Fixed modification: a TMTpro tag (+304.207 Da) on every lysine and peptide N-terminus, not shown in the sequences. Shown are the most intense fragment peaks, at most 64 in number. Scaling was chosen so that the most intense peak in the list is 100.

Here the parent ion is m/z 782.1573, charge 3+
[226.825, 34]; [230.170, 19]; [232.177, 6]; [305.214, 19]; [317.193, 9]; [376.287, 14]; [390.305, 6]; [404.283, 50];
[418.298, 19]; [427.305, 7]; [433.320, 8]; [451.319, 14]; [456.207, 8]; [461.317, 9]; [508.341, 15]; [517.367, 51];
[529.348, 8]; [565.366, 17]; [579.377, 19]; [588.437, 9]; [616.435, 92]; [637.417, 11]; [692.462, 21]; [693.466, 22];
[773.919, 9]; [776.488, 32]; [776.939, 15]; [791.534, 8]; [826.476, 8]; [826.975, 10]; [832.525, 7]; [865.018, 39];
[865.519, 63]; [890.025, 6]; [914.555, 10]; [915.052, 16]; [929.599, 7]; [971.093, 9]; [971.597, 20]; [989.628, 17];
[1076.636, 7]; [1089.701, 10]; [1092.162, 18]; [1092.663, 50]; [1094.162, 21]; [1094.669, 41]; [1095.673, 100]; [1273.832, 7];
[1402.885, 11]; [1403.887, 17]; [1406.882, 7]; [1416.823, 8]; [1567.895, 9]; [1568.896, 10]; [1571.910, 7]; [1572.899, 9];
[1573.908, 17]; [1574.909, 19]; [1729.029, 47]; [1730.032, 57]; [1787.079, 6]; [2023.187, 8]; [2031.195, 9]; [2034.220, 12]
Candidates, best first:
- VLVPTQEAIQKLVAAR (confidence 99%)
Formula: C94[13C]14H188N24[15N]4O28
Theoretical neutral mass: 2343.4499 Da
Share of listed intensity explained: 46%
Backbone bonds with an ion: 7 of 15
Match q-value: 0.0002
Measured neutral mass: 2343.450 Da
Residues whose order the peaks leave open: P4-E7, A8-I9, Q10-K11, L12-V13, A14-R16
Fragment assignments: 305.214 (intact tag) | 317.193 (y3) | 376.287 (a1) | 404.283 (b1) | 456.207 (int. PTQE) | 517.367 (b2) | 529.348 (y5) | 588.437 (a3) | 616.435 (b3) | 637.417 (y9++) | 776.488 (precursor-NH3+++) | 865.018 (y13++) | 865.519 (y13++ iso1) | 914.555 (y14++) | 915.052 (y14++ iso1) | 971.093 (y15++) | 971.597 (y15++ iso1) | 1089.701 (y7) | 1273.832 (y9) | 1729.029 (y13) | 1730.032 (y13 iso1)
Probable co-eluting peptide: IFPGIQGGPLEHVIAGK, charge 3, m/z 781.13; its peaks: 451.319 (y1) | 508.341 (y2) | 565.366 (b2) | 579.377 (y3) | 692.462 (y4) | 791.534 (y5) | 832.525 (b5)

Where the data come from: Enzyme: trypsin. Mass spectrometer used: Orbitrap Fusion Lumos.